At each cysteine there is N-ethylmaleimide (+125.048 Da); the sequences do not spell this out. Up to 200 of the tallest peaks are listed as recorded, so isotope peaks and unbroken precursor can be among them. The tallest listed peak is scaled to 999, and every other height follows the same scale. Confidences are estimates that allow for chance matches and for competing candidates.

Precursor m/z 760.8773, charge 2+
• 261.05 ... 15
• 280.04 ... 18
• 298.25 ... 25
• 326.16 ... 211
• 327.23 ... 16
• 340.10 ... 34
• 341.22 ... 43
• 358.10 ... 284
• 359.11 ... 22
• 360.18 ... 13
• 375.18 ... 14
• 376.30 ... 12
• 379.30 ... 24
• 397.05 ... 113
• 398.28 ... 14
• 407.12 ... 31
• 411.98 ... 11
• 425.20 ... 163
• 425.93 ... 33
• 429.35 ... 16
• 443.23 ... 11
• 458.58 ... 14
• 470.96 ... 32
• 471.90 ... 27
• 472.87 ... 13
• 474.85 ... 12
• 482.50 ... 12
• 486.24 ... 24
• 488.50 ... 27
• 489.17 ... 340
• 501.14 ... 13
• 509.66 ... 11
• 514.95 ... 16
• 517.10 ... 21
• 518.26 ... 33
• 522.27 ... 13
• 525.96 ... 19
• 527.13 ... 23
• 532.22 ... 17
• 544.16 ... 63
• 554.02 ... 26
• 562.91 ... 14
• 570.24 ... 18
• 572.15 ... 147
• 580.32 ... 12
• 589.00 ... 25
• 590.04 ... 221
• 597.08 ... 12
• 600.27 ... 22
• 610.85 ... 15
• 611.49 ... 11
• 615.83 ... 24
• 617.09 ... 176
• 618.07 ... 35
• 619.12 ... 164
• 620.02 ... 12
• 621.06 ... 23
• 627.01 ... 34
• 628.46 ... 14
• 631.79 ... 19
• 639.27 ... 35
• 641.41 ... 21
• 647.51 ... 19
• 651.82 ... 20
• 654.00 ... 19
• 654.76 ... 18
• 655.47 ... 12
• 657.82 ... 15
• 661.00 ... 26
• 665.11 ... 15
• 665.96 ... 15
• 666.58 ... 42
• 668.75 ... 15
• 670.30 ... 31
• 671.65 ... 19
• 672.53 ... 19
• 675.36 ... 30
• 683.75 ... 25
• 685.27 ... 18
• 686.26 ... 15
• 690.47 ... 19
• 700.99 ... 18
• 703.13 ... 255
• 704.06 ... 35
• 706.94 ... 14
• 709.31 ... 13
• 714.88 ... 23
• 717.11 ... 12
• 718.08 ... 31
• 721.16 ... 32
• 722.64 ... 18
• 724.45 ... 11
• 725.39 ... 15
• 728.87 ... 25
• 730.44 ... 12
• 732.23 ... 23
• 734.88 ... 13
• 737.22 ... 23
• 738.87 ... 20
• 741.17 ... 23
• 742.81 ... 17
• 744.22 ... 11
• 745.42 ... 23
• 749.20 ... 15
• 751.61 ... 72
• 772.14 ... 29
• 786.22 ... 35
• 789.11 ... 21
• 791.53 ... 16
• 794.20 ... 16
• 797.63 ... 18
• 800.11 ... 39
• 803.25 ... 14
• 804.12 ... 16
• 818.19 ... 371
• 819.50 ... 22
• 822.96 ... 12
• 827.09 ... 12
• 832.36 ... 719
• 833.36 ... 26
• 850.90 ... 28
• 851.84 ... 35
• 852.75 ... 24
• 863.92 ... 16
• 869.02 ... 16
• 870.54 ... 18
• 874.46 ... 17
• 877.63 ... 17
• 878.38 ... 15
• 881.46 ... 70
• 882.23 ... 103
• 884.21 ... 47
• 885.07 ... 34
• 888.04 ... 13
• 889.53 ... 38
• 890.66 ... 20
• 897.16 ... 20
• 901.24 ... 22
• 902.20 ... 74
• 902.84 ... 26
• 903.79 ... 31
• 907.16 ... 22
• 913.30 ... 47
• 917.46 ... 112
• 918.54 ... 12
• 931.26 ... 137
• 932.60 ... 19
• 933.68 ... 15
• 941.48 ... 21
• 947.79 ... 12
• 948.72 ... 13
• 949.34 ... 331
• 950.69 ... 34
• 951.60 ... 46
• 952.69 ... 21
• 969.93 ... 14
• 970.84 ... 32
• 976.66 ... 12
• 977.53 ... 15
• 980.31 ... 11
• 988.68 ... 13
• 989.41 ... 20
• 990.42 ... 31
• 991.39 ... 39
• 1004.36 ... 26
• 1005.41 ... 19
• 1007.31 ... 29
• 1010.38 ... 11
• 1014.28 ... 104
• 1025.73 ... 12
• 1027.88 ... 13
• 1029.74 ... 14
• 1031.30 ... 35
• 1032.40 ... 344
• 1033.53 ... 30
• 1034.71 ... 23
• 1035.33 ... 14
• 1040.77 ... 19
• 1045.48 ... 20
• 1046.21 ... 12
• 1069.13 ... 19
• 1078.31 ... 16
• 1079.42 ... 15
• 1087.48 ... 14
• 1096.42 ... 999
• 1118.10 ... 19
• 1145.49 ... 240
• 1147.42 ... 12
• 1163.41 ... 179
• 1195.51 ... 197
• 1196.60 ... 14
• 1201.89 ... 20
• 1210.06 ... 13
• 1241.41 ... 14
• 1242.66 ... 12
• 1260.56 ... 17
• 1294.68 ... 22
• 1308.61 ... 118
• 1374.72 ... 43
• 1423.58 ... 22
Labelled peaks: y3 at 358.10; y4 at 489.17; y5 at 590.04; y8 at 949.34; y9 at 1096.42; y10 at 1195.51; y11 at 1308.61; y12 at 1423.58; b3 at 326.16; b4 at 425.20; b5 at 572.15; b8 at 931.26; b9 at 1032.40; b10 at 1163.41; y3-18 at 340.10; b4-18 at 407.12; b8-18 at 913.30; b9-18 at 1014.28; b10-18 at 1145.49; a4 at 397.05; a5 at 544.16; y6 or b6 at 703.13; y7 or b7 at 818.19; y3 iso1 at 359.11; b9 iso1 at 1033.53; y10 iso1 at 1196.60
Rank 1: PDLVFMDITMPNK
ID confidence: very strong, 99%
PTMs: none
Molecular formula: C68H109N15O20S2
Intensity explained: 51%
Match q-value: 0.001
Neutral mass: 1519.740 Da
Order not shown by the fragments: M6-I8, P11-K13

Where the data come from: The protease used was trypsin. The instrument in this experiment was Orbitrap Fusion Lumos; ions were fragmented by CID. Fragment tolerance: 0.5 m/z.